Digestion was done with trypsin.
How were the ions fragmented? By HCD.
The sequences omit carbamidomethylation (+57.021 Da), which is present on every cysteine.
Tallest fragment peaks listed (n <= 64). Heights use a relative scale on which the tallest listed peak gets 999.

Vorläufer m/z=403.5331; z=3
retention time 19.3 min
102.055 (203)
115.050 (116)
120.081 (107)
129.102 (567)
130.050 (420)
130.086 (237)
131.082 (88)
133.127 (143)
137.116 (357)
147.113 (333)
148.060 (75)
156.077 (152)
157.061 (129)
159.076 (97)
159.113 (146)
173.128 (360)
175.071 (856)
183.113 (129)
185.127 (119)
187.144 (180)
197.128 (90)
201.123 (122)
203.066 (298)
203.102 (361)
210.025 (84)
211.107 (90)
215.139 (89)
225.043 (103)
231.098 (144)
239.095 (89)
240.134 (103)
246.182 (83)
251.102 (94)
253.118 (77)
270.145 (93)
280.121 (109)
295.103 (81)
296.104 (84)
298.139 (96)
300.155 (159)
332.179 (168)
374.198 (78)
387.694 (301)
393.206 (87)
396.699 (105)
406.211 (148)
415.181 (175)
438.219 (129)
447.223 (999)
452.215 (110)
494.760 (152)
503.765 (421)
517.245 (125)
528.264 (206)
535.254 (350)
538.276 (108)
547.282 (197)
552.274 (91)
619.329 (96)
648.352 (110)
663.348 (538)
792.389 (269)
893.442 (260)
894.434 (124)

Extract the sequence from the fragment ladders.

The neutral mass of the precursor (m/z 403.5331, 3+) is 1207.577 Da.

y ions, from the C-terminus, starting at water plus a proton (19.018):
y1 147.113: +128.095 = K
y2 246.182: +99.069 = V
y3 406.211: +160.029 = C(+57.02)
y4 535.254: +129.043 = E
y5 663.348: +128.094 = K
y6 792.389: +129.041 = E
y7 893.442: +101.053 = T
MH+ - last y ion: 315.14 = a gap that this step does not resolve

Partial sequence: (315.14 Da)TEKECVK.

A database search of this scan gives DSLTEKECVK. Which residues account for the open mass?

315.14 = DSL (calculated 315.143)
Calculated mass 1207.575 Da; observed 1207.577 Da.

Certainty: 99%
Peaks accounted for: 447.223 -> y7^2 | 175.071 -> a2 | 129.102 -> y1-H2O | 663.348 -> y5 | 503.765 -> y8^2 | 203.102 -> internal-TE-CO | 173.128 -> internal-SL-CO | 535.254 -> y4 | 147.113 -> y1 | 387.694 -> y6-H2O^2 | 203.066 -> b2 | 792.389 -> y6 | 893.442 -> y7 | 130.086 -> y1-NH3 | 102.055 -> Imm-E | 547.282 -> y9^2 | 187.144 -> internal-LT-CO | 332.179 -> y5^2 | 494.760 -> y8-H2O^2 | 406.211 -> y3 | 231.098 -> internal-TE | 438.219 -> y7-H2O^2 | 183.113 -> internal-SL-H2O | 517.245 -> y4-H2O | 201.123 -> internal-SL | 538.276 -> y9-H2O^2 | 396.699 -> y6^2 | 298.139 -> b3-H2O | 197.128 -> internal-LT-H2O | 215.139 -> internal-LT | 246.182 -> y2